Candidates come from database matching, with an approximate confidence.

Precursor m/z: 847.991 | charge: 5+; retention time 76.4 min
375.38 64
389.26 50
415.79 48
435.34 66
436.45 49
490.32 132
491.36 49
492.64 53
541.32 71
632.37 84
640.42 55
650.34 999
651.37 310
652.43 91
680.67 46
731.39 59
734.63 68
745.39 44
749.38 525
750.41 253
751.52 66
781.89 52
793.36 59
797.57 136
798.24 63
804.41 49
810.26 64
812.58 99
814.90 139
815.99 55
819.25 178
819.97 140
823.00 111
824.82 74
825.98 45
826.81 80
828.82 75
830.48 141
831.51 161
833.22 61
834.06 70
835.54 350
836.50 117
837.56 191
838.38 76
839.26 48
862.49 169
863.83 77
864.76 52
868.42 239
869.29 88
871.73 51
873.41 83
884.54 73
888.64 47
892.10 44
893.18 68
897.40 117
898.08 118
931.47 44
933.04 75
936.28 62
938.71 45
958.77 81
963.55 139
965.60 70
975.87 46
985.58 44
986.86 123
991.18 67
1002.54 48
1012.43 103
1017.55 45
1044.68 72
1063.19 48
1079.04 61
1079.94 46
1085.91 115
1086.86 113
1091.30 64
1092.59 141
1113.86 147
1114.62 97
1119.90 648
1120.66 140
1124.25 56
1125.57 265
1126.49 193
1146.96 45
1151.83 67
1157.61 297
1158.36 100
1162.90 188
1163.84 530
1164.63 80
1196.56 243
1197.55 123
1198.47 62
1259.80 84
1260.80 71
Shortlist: no peptide assigned
Observed mass: 4234.919 Da

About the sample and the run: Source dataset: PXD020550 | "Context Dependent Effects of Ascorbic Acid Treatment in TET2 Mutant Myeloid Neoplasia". Sample origin: Homo sapiens. The proteins had been digested by trypsin. Data were collected with CID fragmentation on LTQ Orbitrap Elite. MS2 resolution: low (0.5 m/z tolerance).